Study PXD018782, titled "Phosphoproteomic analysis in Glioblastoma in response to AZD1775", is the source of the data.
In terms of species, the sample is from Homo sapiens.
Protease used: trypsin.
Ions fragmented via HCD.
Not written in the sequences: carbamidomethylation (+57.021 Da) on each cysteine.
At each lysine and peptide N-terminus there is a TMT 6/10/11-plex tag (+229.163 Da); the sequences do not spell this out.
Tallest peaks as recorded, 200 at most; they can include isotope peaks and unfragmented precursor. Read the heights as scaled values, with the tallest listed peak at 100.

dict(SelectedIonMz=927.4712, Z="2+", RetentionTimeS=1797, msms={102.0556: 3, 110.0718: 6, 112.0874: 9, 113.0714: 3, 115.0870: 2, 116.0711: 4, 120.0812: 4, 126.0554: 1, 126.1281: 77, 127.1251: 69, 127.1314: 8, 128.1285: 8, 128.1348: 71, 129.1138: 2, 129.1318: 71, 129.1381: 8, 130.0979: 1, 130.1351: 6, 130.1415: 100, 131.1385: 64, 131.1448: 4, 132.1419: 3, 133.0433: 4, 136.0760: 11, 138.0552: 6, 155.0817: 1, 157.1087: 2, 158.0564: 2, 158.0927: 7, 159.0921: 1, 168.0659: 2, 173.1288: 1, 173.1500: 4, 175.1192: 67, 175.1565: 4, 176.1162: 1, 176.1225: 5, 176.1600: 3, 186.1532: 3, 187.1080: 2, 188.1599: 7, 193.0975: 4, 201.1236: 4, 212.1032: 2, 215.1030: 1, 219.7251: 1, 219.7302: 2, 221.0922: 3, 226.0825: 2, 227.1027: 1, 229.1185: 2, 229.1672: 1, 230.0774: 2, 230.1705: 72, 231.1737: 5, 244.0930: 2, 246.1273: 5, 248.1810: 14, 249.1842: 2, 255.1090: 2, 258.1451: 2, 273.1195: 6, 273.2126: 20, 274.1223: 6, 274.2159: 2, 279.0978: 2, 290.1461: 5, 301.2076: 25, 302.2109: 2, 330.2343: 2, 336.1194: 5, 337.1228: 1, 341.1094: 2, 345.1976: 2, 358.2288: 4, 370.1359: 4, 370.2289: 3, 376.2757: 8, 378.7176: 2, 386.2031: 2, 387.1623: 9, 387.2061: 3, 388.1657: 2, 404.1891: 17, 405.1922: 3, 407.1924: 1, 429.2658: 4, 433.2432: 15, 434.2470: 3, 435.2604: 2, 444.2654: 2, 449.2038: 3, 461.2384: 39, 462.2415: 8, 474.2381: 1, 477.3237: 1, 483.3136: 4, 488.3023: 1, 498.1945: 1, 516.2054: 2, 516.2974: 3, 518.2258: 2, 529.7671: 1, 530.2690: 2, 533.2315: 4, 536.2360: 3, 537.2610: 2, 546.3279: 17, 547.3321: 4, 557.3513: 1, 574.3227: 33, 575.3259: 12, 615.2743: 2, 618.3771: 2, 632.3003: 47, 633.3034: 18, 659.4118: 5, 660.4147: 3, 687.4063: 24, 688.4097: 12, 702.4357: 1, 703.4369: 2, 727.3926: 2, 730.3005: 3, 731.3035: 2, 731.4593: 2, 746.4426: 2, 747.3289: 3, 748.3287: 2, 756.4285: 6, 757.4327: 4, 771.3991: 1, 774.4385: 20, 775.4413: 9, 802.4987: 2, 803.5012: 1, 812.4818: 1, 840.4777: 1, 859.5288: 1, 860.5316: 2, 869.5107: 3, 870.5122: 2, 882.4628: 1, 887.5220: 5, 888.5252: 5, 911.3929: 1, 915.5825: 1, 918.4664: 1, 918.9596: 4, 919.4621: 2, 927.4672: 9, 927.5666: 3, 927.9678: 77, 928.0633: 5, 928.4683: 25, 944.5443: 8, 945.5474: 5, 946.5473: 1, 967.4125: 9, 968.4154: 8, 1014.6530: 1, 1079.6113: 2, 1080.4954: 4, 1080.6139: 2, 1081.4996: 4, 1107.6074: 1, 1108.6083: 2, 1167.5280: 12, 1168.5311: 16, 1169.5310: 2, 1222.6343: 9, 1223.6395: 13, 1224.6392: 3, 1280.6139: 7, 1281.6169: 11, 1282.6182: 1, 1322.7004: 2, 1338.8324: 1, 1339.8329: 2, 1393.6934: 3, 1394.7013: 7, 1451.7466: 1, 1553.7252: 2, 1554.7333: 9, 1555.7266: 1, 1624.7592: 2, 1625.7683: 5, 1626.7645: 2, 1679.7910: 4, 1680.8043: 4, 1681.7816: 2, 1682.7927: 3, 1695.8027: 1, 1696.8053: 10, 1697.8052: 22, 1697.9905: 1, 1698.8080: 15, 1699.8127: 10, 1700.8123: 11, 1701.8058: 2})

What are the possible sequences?
1) ACLISLGYDVENDR (confidence 0.99)

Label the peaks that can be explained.
102.06 (E immonium), 112.09 (R-NH3 immonium), 126.13 (reporter ion), 127.13 (reporter ion), 127.13 (reporter ion), 128.13 (reporter ion), 128.13 (reporter ion), 129.11 (R immonium), 129.13 (reporter ion), 129.14 (reporter ion), 130.14 (reporter ion), 130.14 (reporter ion), 131.14 (reporter ion), 131.14 (reporter ion), 132.14 (reporter ion isotope), 133.04 (C(cam) immonium), 136.08 (Y immonium), 157.11 (y1-H2O+), 158.09 (y1-NH3+), 173.13 (int(IS-CO)), 175.12 (y1+), 176.12 (y1+ isotope), 187.11 (int(DV-CO)), 193.10 (int(GY-CO)), 201.12 (int(IS)), 215.10 (int(DV)), 221.09 (int(GY)), 226.08 (int(EN-H2O)), 229.12 (int(VE)), 230.08 (int(ND)), 230.17 (intact tag), 231.17 (intact tag isotope), 244.09 (int(EN)), 246.13 (int(CL-CO)), 258.15 (int(SLG)), 273.12 (y2-NH3+), 273.21 (a1+), 274.12 (int(CL)), 274.22 (a1+ isotope), 279.10 (int(YD)), 290.15 (y2+), 301.21 (b1+), 302.21 (b1+ isotope), 336.12 (int(GYD)), 337.12 (int(GYD) isotope), 387.16 (y3-NH3+), 387.21 (int(CLI)), 388.17 (y3-NH3+ isotope), 404.19 (y3+), 405.19 (y3+ isotope), 433.24 (a2+), 434.25 (a2+ isotope), 449.20 (int(LGYD)), 461.24 (b2+), 462.24 (b2+ isotope), 474.24 (int(CLIS)), 516.21 (y4-NH3+), 533.23 (y4+), 546.33 (a3+), 547.33 (a3+ isotope), 574.32 (b3+), 575.33 (b3+ isotope), 615.27 (y5-NH3+), 632.30 (y5+), 633.30 (y5+ isotope), 659.41 (a4+), 660.41 (a4+ isotope), 687.41 (b4+), 688.41 (b4+ isotope), 730.30 (y6-NH3+), 731.30 (y6-NH3+ isotope), 746.44 (a5+), 747.33 (y6+), 748.33 (y6+ isotope), 756.43 (b5-H2O+), 757.43 (b5-H2O+ isotope), 774.44 (b5+), 775.44 (b5+ isotope), 859.53 (a6+), 869.51 (b6-H2O+), 870.51 (b6-H2O+ isotope), 887.52 (b6+), 888.53 (b6+ isotope), 918.47 (prec-H2O++), 918.96 (prec-NH3++), 919.46 (prec-NH3++ isotope), 927.47 (prec++), 944.54 (b7+), 945.55 (b7+ isotope), 946.55 (b7+ 2nd isotope), 967.41 (y8+), 968.42 (y8+ isotope), 1079.61 (a8+), 1080.50 (y9+), 1080.61 (a8+ isotope), 1081.50 (y9+ isotope), 1107.61 (b8+), 1167.53 (y10+), 1168.53 (y10+ isotope), 1169.53 (y10+ 2nd isotope), 1222.63 (b9+), 1280.61 (y11+), 1281.62 (y11+ isotope), 1282.62 (y11+ 2nd isotope), 1393.69 (y12+), 1553.73 (y13+)

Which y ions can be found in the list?
y1, y2, y3, y4, y5, y6, y8, y9, y10, y11, y12 and y13.

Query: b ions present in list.
b1, b2, b3, b4, b5, b6, b7, b8 and b9.

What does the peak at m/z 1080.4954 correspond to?
The peak at m/z 1080.4954 is y9+: the last 9 residues (LGYDVENDR), charge 1+.

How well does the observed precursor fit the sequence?
The deviation from the calculated m/z of 927.4669 is +4.7 ppm.